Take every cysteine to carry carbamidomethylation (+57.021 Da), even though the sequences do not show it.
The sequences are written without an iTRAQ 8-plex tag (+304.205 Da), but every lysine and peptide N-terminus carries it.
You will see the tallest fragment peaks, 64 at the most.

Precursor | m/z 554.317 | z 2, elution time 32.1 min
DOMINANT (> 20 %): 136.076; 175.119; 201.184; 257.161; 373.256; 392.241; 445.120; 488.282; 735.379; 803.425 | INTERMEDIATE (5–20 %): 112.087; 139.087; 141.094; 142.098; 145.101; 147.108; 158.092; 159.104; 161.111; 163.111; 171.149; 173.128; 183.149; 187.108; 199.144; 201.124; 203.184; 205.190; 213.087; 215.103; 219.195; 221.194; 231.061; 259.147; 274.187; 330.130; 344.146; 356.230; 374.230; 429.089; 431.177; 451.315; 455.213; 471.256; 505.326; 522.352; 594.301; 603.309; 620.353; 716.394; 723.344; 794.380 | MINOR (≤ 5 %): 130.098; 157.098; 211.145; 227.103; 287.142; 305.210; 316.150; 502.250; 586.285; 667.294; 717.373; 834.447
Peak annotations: 175.119: y1; 274.187: y2; 373.256: y3; 488.282: y4; 603.309: y5; 716.394: y6; 392.241: b1; 505.326: b2; 620.353: b3; 735.379: b4; 834.447: b5; 158.092: y1-NH3; 257.161: y2-NH3; 356.230: y3-NH3; 471.256: y4-NH3; 586.285: y5-NH3; 717.373: b4-H2O; 171.149: int VV-CO; 187.108: int DV-CO; 199.144: int VV; 215.103: int DV; 231.061: int DD; 330.130: int DDV; 344.146: int IDD; 112.087: imm R-NH3; 305.210: whole tag
Best match: SIDDVVR (99%)
Elemental formula: C40[13C]7H82N13[15N]O16
Calculated mass: 1106.6238 Da
Measured neutral mass: 1106.619 Da
Order taken from the database: none

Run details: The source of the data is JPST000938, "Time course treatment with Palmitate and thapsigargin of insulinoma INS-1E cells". Origin (species): Rattus rattus. The sample: material: INS-1E insulinoma cells; strain: INS-1E. For digestion, trypsin was used. Mass spectrometer: LTQ Orbitrap Velos. Fragmentation method: HCD.